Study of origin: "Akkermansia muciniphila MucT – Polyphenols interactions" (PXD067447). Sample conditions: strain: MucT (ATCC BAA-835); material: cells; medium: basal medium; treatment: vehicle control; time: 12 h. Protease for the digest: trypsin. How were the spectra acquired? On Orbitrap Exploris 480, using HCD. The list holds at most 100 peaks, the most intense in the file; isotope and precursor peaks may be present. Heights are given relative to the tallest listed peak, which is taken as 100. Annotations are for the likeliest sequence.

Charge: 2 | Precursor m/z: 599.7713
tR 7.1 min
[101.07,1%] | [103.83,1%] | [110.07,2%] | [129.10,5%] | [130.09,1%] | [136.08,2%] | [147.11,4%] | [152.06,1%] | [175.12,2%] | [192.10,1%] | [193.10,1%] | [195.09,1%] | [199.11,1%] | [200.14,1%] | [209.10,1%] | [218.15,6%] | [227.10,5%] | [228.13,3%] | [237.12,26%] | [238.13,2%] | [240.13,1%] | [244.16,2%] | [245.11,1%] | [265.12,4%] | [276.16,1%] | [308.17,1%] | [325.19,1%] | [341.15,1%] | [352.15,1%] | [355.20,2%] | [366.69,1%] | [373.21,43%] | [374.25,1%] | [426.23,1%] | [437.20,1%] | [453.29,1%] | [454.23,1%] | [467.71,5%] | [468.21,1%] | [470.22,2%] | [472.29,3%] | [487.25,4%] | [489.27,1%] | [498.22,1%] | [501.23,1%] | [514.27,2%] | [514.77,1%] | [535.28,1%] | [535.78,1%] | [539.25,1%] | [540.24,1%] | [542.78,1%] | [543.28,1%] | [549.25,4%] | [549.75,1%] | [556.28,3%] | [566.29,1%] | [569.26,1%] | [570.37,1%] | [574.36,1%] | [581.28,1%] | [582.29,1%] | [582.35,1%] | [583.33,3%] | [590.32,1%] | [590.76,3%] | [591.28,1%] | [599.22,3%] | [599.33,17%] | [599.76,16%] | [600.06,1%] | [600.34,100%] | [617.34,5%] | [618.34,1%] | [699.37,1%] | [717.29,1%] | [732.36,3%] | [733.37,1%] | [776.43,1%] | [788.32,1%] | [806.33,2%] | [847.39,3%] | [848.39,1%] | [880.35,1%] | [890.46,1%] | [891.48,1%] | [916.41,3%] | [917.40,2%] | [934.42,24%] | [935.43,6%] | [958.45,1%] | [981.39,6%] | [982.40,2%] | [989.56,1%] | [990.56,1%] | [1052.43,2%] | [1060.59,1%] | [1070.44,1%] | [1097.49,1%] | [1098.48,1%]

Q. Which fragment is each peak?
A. [(147.11, "y1"), (218.15, "y2"), (617.34, "y5"), (732.36, "y6"), (366.69, "y6(2+)"), (847.39, "y7"), (934.42, "y8"), (467.71, "y8(2+)"), (1097.49, "y9"), (549.25, "y9(2+)"), (265.12, "b2"), (352.15, "b3"), (981.39, "b8"), (1052.43, "b9"), (129.10, "y1-H2O"), (130.09, "y1-NH3"), (200.14, "y2-H2O"), (916.41, "y8-H2O"), (540.24, "y9-H2O(2+)"), (237.12, "a2"), (590.76, "prec-H2O(2+)"), (101.07, "immonium Q"), (136.08, "immonium Y"), (238.13, "a2 M+1"), (549.75, "y9(2+) M+1"), (618.34, "y5 M+1"), (733.37, "y6 M+1"), (848.39, "y7 M+1"), (935.43, "y8 M+1"), (982.40, "b8 M+1")]

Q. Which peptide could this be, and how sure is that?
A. {"TYSDDQRDAK": 0.99}

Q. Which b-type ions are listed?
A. b2, b3, b8 and b9.

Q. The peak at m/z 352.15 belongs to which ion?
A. The peak at m/z 352.15 is assigned to b3, which represents the first 3 residues (TYS), charge 1+.

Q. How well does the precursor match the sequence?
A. The deviation from the calculated m/z of 599.7704 is +1.5 ppm.